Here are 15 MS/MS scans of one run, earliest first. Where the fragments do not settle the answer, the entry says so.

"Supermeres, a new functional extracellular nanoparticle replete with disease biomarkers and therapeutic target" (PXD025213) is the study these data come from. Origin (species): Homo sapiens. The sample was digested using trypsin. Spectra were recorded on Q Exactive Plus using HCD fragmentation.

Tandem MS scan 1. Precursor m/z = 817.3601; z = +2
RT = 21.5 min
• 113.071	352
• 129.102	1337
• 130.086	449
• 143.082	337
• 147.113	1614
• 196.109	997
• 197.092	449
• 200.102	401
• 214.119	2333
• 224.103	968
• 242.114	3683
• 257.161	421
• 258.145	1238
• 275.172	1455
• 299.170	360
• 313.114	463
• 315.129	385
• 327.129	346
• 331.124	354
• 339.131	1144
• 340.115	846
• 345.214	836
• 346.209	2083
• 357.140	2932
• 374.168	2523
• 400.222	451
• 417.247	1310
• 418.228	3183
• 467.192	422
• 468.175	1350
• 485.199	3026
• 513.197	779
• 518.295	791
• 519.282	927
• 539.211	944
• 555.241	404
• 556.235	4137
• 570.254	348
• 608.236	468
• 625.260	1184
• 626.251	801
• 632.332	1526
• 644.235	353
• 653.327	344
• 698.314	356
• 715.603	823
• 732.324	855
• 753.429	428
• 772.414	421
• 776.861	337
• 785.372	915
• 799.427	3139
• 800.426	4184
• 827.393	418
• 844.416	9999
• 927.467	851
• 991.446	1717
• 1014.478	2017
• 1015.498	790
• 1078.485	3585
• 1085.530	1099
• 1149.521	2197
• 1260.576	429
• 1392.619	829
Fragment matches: 147.113 y1, 275.172 y2, 346.209 y3, 417.247 y4, 518.295 y5, 632.332 y6, 844.416 y8, 991.446 y9, 1078.485 y10, 1149.521 y11, 1392.619 y13, 242.114 b2, 357.140 b3, 485.199 b4, 556.235 b5, 129.102 y1-H2O, 130.086 y1-NH3, 257.161 y2-H2O, 258.145 y2-NH3, 400.222 y4-NH3, 827.393 y8-NH3, 224.103 b2-H2O, 339.131 b3-H2O, 340.115 b3-NH3, 467.192 b4-H2O, 468.175 b4-NH3, 539.211 b5-NH3, 625.260 b6-H2O, 113.071 a1, 214.119 a2, 143.082 internal AA, 200.102 internal QA, 313.114 internal DNT-H2O, 315.129 internal DQA, 327.129 internal PDN, 331.124 internal DNT, 570.254 internal PDNTAA
Candidates, best first: {"(+26)-NTDQASM(ox)PDNTAAQK": "55%"}

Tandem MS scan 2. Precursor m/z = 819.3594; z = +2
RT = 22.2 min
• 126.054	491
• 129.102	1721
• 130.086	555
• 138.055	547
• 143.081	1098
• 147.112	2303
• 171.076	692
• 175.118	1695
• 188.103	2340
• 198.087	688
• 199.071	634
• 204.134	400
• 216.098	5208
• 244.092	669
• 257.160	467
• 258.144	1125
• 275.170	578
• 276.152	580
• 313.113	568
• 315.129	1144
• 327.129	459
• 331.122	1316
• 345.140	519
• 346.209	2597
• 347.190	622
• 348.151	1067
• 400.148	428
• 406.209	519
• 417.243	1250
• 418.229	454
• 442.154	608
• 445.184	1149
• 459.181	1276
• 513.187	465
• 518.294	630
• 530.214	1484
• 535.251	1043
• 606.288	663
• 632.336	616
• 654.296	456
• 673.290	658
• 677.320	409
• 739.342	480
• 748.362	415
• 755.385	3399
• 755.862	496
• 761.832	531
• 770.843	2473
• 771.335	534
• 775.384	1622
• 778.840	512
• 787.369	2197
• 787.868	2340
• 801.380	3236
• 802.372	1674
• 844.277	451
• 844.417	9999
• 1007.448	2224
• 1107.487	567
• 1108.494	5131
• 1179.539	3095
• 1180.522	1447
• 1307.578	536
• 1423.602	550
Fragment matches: 147.112 y1, 275.170 y2, 346.209 y3, 417.243 y4, 518.294 y5, 632.336 y6, 844.417 y8, 1007.448 y9, 1108.494 y10, 1179.539 y11, 1307.578 y12, 654.296 y12++, 216.098 b2, 331.122 b3, 459.181 b4, 530.214 b5, 129.102 y1-H2O, 130.086 y1-NH3, 257.160 y2-H2O, 258.144 y2-NH3, 198.087 b2-H2O, 199.071 b2-NH3, 313.113 b3-H2O, 442.154 b4-NH3, 513.187 b5-NH3, 188.103 a2, 143.081 internal AA, 244.092 internal DQ, 315.129 internal DQA, 327.129 internal PDN, 345.140 internal TDQ
Candidates, best first: {"NTDQATM(diox)PDNTAAQK": "90%"}
Modifications: dioxidation on M7
Precursor mass error: +2.7 ppm
Explained intensity: 60%
From protein: Myosin-14 (MYH14, Q7Z406)
Order not shown by the fragments: N1-T2, P8-D9

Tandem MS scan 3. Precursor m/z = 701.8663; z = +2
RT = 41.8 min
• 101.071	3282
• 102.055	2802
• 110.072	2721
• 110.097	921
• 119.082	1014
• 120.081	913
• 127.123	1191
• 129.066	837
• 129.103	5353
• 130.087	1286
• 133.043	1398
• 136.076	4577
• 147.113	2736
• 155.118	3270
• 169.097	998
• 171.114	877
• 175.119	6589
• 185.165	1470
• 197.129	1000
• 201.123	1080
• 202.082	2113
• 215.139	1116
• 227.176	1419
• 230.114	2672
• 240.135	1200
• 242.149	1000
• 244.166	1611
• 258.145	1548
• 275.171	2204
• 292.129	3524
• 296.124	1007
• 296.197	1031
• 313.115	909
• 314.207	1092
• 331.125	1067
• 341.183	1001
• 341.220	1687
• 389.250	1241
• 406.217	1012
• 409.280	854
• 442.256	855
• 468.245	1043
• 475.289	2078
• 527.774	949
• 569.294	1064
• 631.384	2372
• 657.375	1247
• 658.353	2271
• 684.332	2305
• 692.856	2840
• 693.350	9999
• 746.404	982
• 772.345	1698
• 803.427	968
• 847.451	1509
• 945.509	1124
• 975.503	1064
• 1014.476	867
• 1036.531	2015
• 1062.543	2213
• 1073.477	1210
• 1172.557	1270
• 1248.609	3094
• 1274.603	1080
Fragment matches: 175.119 y1, 389.250 y3, 631.384 y5, 746.404 y6, 847.451 y7, 975.503 y8, 1062.543 y9, 1248.609 y11, 155.118 b1, 341.183 b3, 772.345 b7, 1014.476 b9, 127.123 a1, 692.856 parent-H2O++, 693.350 parent-NH3++, 101.071 imm Q, 102.055 imm E
Candidates, best first: {"(+26)-KGESQTDIEITR": "60%"}

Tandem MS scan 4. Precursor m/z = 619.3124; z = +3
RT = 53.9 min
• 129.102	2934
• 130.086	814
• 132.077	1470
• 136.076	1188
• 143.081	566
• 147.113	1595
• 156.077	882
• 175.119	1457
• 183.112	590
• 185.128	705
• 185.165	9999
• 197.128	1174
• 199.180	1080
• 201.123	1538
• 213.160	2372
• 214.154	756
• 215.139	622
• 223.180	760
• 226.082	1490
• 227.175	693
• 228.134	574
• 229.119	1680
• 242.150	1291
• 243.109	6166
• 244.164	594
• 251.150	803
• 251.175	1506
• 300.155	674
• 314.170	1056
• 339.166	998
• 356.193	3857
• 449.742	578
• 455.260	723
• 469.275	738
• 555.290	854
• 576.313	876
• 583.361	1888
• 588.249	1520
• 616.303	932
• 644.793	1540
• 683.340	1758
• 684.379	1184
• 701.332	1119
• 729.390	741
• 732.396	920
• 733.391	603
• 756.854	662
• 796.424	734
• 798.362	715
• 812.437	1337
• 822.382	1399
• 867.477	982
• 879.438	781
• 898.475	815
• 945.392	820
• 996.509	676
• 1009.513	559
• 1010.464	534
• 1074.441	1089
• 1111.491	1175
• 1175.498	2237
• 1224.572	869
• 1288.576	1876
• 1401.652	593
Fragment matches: 147.113 y1, 683.340 y6, 798.362 y7, 945.392 y8, 1074.441 y9, 1175.498 y10, 588.249 y10++, 1288.576 y11, 644.793 y11++, 1401.652 y12, 701.332 y12++, 822.382 y14++, 213.160 b2, 455.260 b4, 129.102 y1-H2O, 130.086 y1-NH3, 1111.491 y10-CH4SO, 1224.572 y11-CH4SO, 756.854 y13-NH3++, 185.165 a2, 356.193 internal INQ, 469.275 internal INQI
Candidates, best first: {"VINQILTEM(ox)DGM(diox)STKK": "85%"}
Modifications: oxidation on M9 and dioxidation on M12
Precursor mass error: +4.7 ppm
Explained intensity: 47%
From protein: Transitional endoplasmic reticulum ATPase (VCP, P55072)
Order not shown by the fragments: V1-I2, N3-Q4, G11-K15

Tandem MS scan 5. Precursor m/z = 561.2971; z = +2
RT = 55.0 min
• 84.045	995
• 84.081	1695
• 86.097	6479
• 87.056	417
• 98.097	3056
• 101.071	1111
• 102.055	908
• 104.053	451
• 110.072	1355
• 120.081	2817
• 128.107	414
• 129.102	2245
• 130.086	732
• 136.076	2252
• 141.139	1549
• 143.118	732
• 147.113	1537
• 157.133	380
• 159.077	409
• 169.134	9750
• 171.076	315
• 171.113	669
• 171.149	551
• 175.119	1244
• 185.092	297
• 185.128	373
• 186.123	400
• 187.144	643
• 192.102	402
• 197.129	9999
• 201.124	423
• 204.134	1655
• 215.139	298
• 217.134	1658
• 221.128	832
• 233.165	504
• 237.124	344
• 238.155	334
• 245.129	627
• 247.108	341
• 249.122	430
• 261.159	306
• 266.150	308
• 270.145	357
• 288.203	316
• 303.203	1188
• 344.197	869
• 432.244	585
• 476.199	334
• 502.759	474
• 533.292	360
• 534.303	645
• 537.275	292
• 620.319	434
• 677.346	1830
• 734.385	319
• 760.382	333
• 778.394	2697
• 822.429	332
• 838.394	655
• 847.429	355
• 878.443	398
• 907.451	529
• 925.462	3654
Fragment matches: 147.113 y1, 204.134 y2, 303.203 y3, 432.244 y4, 533.292 y5, 620.319 y6, 677.346 y7, 778.394 y8, 925.462 y9, 197.129 b2, 344.197 b3, 129.102 y1-H2O, 130.086 y1-NH3, 186.123 y2-H2O, 760.382 y8-H2O, 907.451 y9-H2O, 98.097 a1, 169.134 a2, 159.077 internal TG, 221.128 internal FT-CO, 249.122 internal FT, 84.045 imm E-H2O, 84.081 imm K-NH3, 102.055 imm E, 120.081 imm F
Candidates, best first: {"(+26)-VAFTGSTEVGK": "75%"}

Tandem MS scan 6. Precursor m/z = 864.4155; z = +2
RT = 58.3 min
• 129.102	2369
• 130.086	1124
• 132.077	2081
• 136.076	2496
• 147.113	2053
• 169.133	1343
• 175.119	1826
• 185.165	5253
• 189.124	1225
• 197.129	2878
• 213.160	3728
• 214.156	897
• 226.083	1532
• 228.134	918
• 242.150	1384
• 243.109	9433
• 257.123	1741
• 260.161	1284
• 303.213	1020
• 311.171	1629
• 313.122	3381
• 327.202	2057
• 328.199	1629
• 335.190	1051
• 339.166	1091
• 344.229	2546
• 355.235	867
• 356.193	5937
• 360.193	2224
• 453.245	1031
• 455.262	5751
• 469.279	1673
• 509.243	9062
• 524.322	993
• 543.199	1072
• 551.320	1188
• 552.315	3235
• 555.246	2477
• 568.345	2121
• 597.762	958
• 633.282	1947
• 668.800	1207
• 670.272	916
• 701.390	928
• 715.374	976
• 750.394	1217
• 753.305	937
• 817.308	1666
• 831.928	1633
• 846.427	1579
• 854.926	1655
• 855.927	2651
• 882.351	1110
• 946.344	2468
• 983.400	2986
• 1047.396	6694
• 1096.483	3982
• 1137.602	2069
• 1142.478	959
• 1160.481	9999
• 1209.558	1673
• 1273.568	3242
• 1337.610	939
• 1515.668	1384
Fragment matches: 147.113 y1, 335.190 y3, 555.246 y5, 670.272 y6, 817.308 y7, 946.344 y8, 1047.396 y9, 1160.481 y10, 1273.568 y11, 1515.668 y13, 213.160 b2, 327.202 b3, 455.262 b4, 568.345 b5, 129.102 y1-H2O, 130.086 y1-NH3, 753.305 y7-CH4SO, 882.351 y8-CH4SO, 983.400 y9-CH4SO, 1096.483 y10-CH4SO, 1142.478 y10-H2O, 551.320 b5-NH3, 185.165 a2, 355.235 internal QIL, 356.193 internal INQ, 469.279 internal INQI
Candidates, best first: {"VINQILTEM(ox)DGM(diox)STK": "90%"}
Modifications: oxidation on M9 and dioxidation on M12
Precursor mass error: +2.7 ppm
Explained intensity: 49%
From protein: Transitional endoplasmic reticulum ATPase (VCP, P55072)
Order not shown by the fragments: V1-I2, G11-M12, S13-T14

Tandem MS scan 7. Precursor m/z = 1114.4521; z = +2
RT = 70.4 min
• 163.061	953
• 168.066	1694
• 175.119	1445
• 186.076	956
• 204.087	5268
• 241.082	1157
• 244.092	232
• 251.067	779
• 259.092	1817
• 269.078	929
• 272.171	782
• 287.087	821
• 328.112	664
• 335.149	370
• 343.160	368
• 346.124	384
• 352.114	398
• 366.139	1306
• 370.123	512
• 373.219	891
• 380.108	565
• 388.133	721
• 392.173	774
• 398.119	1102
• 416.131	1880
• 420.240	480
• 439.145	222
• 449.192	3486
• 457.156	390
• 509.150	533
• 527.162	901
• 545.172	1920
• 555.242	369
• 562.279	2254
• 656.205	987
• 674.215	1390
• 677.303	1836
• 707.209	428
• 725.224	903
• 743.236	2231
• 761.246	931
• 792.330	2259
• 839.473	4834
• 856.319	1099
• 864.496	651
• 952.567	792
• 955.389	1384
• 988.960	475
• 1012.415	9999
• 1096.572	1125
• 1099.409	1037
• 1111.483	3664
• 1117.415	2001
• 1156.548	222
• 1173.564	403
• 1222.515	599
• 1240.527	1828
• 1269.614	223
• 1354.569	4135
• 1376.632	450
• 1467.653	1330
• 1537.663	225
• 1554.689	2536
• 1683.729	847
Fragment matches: 175.119 y1, 335.149 y2, 392.173 y3, 449.192 y4, 562.279 y5, 677.303 y6, 792.330 y7, 955.389 y8, 1012.415 y9, 1111.483 y10, 1240.527 y11, 1354.569 y12, 1467.653 y13, 1554.689 y14, 1683.729 y15, 287.087 b2, 416.131 b3, 545.172 b4, 674.215 b5, 761.246 b6, 1117.415 b9, 1222.515 y11-H2O, 1537.663 y14-NH3, 269.078 b2-H2O, 398.119 b3-H2O, 527.162 b4-H2O, 656.205 b5-H2O, 743.236 b6-H2O, 856.319 b7-H2O, 1099.409 b9-H2O, 259.092 a2, 388.133 a3, 244.092 internal NE, 328.112 internal EES-H2O, 343.160 internal NEV, 346.124 internal EES
Candidates, best first: {"(ac)-EDEEESLNEVGYDDIGGC(cam)R": "80%"}

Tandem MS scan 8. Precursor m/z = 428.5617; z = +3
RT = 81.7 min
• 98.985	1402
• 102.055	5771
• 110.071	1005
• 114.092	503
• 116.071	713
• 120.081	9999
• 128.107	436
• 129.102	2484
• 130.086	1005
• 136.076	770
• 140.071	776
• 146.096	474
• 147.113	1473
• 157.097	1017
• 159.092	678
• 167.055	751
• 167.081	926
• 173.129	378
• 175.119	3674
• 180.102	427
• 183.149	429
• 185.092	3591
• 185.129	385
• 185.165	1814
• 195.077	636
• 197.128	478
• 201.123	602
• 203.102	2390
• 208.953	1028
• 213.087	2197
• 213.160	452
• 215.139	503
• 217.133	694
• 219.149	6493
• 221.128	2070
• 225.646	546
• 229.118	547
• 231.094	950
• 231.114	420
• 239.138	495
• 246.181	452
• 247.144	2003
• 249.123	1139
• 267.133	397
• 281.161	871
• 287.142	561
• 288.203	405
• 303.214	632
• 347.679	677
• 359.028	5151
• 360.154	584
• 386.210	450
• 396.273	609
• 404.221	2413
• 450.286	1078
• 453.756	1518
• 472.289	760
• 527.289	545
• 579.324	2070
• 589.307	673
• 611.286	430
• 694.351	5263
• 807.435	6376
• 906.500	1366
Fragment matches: 175.119 y1, 303.214 y2, 450.286 y3, 225.646 y3++, 579.324 y4, 694.351 y5, 347.679 y5++, 807.435 y6, 404.221 y6++, 906.500 y7, 453.756 y7++, 527.289 y8++, 231.094 b2, 217.133 y3-NH3++, 281.161 y4-H2O++, 213.087 b2-H2O, 360.154 b3-H2O, 102.055 a1, 203.102 a2, 185.165 internal VL-CO, 201.123 internal LD-CO, 213.160 internal VL, 219.149 internal FV-CO, 221.128 internal TF-CO, 229.118 internal LD, 231.114 internal TF-H2O, 247.144 internal FV, 249.123 internal TF, 120.081 imm F
Candidates, best first: {"(ac)-STFVLDEFKR": "85%"}
Modifications: acetylation on the N-terminus
Precursor mass error: +5.8 ppm
Explained intensity: 67%
From protein: Elongation factor 1-gamma (EEF1G, P26641)
Order not shown by the fragments: S1-T2

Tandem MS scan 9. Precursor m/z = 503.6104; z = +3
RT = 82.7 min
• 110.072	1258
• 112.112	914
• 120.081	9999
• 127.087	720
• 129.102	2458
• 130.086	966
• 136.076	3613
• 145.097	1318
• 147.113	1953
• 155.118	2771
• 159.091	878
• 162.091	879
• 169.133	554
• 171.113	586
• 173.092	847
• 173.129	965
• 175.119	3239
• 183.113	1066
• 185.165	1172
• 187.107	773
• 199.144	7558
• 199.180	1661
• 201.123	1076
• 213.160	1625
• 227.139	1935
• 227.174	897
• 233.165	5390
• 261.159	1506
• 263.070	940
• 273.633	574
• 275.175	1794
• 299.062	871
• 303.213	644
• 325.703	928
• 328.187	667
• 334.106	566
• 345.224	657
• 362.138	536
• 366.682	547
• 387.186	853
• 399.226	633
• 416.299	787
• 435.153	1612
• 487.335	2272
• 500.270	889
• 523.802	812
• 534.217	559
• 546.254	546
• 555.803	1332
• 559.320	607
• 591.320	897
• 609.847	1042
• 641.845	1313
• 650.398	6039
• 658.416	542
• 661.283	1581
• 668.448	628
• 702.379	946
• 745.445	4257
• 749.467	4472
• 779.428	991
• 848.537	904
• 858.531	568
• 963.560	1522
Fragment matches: 175.119 y1, 303.213 y2, 416.299 y3, 487.335 y4, 650.398 y5, 325.703 y5++, 749.467 y6, 848.537 y7, 963.560 y8, 555.803 y9++, 591.320 y10++, 641.845 y11++, 227.139 b2, 328.187 b3, 399.226 b4, 546.254 b5, 661.283 b6, 523.802 y9-CH4SO++, 559.320 y10-CH4SO++, 609.847 y11-CH4SO++, 199.144 a2, 334.106 internal AM(ox)D, 362.138 internal M(ox)DV, 435.153 internal TAM(ox)D, 136.076 imm Y
Candidates, best first: {"(+26)-TVTAM(ox)DVVYALKR": "80%"}

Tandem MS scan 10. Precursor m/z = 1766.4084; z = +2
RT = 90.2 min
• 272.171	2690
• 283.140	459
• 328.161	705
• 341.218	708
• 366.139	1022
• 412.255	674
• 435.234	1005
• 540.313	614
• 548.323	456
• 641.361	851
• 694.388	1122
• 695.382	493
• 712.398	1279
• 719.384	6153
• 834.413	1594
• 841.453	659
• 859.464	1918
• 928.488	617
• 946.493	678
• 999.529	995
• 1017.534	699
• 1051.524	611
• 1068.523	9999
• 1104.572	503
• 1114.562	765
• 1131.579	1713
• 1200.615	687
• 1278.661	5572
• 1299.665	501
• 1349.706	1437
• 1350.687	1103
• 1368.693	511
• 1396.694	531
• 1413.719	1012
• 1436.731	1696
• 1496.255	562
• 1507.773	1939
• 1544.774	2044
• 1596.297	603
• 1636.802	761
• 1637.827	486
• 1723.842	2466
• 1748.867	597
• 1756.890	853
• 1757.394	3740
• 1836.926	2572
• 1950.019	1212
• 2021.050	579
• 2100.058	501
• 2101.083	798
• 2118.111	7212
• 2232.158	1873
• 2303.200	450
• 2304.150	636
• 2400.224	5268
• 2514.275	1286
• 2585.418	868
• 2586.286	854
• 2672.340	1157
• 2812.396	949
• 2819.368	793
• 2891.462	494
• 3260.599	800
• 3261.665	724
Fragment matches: 272.171 y2, 435.234 y3, 548.323 y4, 719.384 y6, 834.413 y7, 1068.523 y9, 1278.661 y11, 1349.706 y12, 1436.731 y13, 1507.773 y14, 1636.802 y15, 1723.842 y16, 1836.926 y17, 1950.019 y18, 2021.050 y19, 2118.111 y20, 2232.158 y21, 2303.200 y22, 2400.224 y23, 1200.615 y23++, 2514.275 y24, 2672.340 y26, 1496.255 y29++, 341.218 b3, 412.255 b4, 540.313 b5, 641.361 b6, 712.398 b7, 859.464 b8, 946.493 b9, 1017.534 b10, 1131.579 b11, 1299.665 b13, 1413.719 b14, 2812.396 b28, 2100.058 y20-H2O, 2101.083 y20-NH3, 694.388 b7-H2O, 695.382 b7-NH3, 841.453 b8-H2O, 928.488 b9-H2O, 999.529 b10-H2O, 1114.562 b11-NH3, 1396.694 b14-NH3, 1756.890 parent-H2O++, 1757.394 parent-NH3++, 283.140 internal ANP, 328.161 internal QAQ
Candidates, best first: {"VIQAQTAFSANPANPAILSEASAPIPHDGNLYPR isolated at M+1": "99%"}
Modifications: none
Explained intensity: 87%
From protein: Syntenin-1 (SDCBP, O00560)
Order not shown by the fragments: V1-Q3, P24-I25, P26-H27, G29-N30, P33-R34

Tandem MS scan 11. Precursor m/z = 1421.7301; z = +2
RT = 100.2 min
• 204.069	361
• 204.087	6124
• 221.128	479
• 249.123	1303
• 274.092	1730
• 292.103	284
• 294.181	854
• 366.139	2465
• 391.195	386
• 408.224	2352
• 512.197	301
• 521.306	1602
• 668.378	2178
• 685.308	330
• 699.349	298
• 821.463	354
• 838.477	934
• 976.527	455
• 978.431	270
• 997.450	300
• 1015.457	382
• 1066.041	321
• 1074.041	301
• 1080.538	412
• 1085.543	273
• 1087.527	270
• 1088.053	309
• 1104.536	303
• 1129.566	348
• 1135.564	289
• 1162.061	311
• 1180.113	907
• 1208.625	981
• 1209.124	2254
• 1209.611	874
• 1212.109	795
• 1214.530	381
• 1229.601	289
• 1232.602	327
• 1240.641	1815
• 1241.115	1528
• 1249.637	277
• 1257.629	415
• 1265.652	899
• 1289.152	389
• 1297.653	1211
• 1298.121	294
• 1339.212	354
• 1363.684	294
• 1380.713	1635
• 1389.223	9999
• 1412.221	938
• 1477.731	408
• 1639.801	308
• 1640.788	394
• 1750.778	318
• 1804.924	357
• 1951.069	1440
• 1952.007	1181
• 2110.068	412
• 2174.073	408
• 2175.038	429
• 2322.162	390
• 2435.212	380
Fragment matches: 294.181 y2, 408.224 y3, 521.306 y4, 668.378 y5, 838.477 y7, 1952.007 y17, 976.527 y17++, 1135.564 y20++, 1241.115 y23++, 1297.653 y24++, 249.123 b2, 1477.731 b14, 2175.038 b21, 2322.162 b22, 2435.212 b23, 391.195 y3-NH3, 821.463 y7-NH3, 1232.602 y23-NH3++, 1265.652 y24-CH4SO++, 1289.152 y24-NH3++, 1257.629 b13-CH4SO, 1209.124 b23-H2O++, 1209.611 b23-NH3++, 221.128 a2
Candidates, best first: {"TFIGPGGNM(ox)PGYLRPETAQ(deam)GIFLNFK": "85%"}
Modifications: oxidation on M9 and deamidation on Q19
Precursor mass error: +10.4 ppm
Explained intensity: 36%
From protein: Glycine--tRNA ligase (GARS1, P41250)
Order not shown by the fragments: T1-F2, G4-G6, G7-M9, P10-R14, P15-Q19, G20-I21, F25-K26

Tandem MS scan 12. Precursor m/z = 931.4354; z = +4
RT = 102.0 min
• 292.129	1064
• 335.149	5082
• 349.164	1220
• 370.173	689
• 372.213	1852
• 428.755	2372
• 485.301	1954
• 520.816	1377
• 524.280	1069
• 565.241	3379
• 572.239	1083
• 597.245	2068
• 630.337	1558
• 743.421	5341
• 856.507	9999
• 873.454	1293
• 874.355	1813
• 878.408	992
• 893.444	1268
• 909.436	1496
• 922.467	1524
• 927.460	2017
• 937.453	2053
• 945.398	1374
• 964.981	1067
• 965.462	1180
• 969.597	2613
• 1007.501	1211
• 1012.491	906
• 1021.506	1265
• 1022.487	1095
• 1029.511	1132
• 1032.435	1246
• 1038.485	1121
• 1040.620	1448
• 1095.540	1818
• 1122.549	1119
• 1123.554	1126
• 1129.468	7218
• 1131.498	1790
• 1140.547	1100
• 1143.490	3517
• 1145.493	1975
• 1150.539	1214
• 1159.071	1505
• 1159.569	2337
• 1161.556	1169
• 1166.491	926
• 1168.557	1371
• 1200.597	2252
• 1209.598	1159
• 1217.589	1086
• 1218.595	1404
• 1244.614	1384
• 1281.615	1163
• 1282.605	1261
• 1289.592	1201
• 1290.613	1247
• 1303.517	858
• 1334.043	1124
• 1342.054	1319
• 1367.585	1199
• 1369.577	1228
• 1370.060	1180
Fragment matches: 335.149 y2, 597.245 y4, 874.355 y6, 945.398 y7, 1032.435 y8, 1129.468 y9, 565.241 y9++, 1342.054 y22++, 630.337 b6, 743.421 b7, 372.213 b7++, 856.507 b8, 428.755 b8++, 969.597 b9, 485.301 b9++, 1040.620 b10, 520.816 b10++, 1029.511 b19++, 1217.589 b22++, 292.129 internal AGY, 370.173 internal PSAN
Candidates, best first: {"RPYGVGLLIAGYDDM(diox)GPHIFQTC(cam)PSANYFDC(cam)R": "35%"}

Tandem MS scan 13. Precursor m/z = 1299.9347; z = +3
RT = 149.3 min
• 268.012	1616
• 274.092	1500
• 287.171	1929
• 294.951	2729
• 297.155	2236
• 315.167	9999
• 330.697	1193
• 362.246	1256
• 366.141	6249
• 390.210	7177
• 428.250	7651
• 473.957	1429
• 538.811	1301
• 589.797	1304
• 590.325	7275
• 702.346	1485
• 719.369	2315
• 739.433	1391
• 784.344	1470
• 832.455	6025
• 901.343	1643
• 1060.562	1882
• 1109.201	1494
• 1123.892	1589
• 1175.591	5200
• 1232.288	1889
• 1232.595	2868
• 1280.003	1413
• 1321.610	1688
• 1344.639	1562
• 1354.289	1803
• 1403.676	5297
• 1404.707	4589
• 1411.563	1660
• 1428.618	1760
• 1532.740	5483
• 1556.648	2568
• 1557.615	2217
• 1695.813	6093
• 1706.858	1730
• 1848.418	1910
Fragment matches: 390.210 y3, 590.325 y5, 719.369 y6, 832.455 y7, 1060.562 y9, 1175.591 y10, 1532.740 y13, 1695.813 y14, 315.167 b3, 428.250 b4, 297.155 b3-H2O, 287.171 a3
Candidates, best first: {"NTVIPLQQGEEEEEEEEAFYEDLDDILESITNR isolated at M+1": "75%", "NTVIPLQQ(deam)GEEEEEEEEAFYEDLDDILESITNR": "5%", "NTVIPLQ(deam)QGEEEEEEEEAFYEDLDDILESITNR": "5%"}
From protein: Fanconi anemia group I protein (FANCI, Q9NVI1)

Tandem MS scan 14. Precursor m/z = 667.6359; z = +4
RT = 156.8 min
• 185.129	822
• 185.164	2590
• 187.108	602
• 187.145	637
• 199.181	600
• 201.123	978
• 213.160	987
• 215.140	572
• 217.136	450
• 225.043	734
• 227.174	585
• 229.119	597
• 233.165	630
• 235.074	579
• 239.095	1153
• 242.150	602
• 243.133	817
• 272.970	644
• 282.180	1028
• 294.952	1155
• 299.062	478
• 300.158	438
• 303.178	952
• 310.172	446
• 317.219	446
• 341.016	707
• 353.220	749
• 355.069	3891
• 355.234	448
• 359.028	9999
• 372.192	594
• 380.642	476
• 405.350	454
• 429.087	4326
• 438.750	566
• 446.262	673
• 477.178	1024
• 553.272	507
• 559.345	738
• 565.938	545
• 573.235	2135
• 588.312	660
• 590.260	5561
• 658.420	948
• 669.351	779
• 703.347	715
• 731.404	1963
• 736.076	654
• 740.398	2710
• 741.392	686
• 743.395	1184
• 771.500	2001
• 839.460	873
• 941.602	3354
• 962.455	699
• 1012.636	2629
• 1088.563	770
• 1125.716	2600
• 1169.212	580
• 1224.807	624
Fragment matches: 317.219 y3, 446.262 y4, 559.345 y5, 658.420 y6, 771.500 y7, 941.602 y9, 1012.636 y10, 1125.716 y11, 1224.807 y12, 235.074 b2, 477.178 b5, 590.260 b6, 703.347 b7, 573.235 b6-NH3, 242.150 internal IAG, 282.180 internal IPA, 300.158 internal LEG, 353.220 internal PAIA, 355.234 internal AVIA
Candidates, best first: {"SM(ox)AGNIIPAIATTNAVIAGLIVLEGLK isolated at M+1": "65%", "SM(ox)AGNIIPAIATTN(deam)AVIAGLIVLEGLK": "30%"}
From protein: SUMO-activating enzyme subunit 2 (UBA2, Q9UBT2)

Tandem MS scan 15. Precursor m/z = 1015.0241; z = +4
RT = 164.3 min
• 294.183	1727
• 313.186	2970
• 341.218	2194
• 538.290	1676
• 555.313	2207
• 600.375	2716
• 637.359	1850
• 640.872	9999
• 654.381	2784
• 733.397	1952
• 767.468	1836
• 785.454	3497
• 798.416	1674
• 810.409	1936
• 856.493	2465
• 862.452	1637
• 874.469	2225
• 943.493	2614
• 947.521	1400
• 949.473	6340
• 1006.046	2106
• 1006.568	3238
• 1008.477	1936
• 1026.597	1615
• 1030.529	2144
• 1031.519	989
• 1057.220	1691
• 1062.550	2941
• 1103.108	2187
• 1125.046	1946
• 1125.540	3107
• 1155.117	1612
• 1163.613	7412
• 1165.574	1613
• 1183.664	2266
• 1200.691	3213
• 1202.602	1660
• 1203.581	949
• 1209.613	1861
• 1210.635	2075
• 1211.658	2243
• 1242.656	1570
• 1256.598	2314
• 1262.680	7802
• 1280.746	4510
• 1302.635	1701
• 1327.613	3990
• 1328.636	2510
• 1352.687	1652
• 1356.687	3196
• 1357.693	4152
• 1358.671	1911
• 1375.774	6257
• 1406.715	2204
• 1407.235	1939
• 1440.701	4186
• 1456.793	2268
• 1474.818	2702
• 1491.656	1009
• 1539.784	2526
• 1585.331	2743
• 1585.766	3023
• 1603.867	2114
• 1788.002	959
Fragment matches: 294.183 y2, 874.469 y8, 1183.664 y11, 1280.746 y12, 640.872 y12++, 1210.635 y22++, 1406.715 y25++, 1327.613 b15-H2O, 1491.656 b16-NH3
Candidates, best first: {"SGSAADTQAVADAVTYQLGFHSIELNEPPLVHTAASLFK isolated at M+1": "30%", "SGSAADTQAVADAVTYQLGFHSIELN(deam)EPPLVHTAASLFK": "15%", "SGSAADTQAVADAVTYQ(deam)LGFHSIELNEPPLVHTAASLFK": "10%"}